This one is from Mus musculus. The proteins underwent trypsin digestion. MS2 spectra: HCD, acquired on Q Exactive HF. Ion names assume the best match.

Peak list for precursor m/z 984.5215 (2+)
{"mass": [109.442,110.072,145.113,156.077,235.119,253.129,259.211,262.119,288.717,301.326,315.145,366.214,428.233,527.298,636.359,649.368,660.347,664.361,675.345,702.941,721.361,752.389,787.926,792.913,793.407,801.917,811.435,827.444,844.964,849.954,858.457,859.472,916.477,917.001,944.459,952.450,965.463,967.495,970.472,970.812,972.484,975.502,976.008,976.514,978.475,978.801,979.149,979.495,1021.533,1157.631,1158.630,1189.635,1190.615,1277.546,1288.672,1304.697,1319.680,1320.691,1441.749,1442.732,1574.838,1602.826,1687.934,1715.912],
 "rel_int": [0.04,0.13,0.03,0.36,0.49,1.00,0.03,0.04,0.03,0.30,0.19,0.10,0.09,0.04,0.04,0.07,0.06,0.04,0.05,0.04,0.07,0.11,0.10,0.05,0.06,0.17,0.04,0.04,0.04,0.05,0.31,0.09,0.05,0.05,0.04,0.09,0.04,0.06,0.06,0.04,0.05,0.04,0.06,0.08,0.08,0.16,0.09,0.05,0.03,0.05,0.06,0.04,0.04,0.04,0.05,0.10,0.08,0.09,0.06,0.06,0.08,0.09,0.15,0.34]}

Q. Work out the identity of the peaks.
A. y1 +H (156.08) | y2 +P (253.13) | y3 +L (366.21) | y6 +PSV (649.37) | y11 (1157.63) | y12 +F (1304.70) | y13 +H (1441.75) | y15++ +IV (827.44) | b2 +WQ (315.15) | b3 +I (428.23) | b4 +V (527.30) | b5 +H (664.36) | b6 +F (811.44) | b11 (1319.68) | b11++ (660.35) | b13++ +PS (752.39) | b14 +V (1602.83) | b14++ (801.92) | b15 +L (1715.91) | b15++ (858.46) | y2-H2O (235.12) | b6-H2O (793.41) | b14-H2O++ (792.91) | b15-NH3++ (849.95) | a5 (636.36) | a14 (1574.84) | parent-H2O++ (975.50) | parent-NH3++ (976.01) | H immonium (110.07) | parent-NH3++ iso1 (976.51) | y11 iso1 (1158.63) | b11 iso1 (1320.69)

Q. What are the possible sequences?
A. WQIVHFHRSGAPSVLPH (0.99)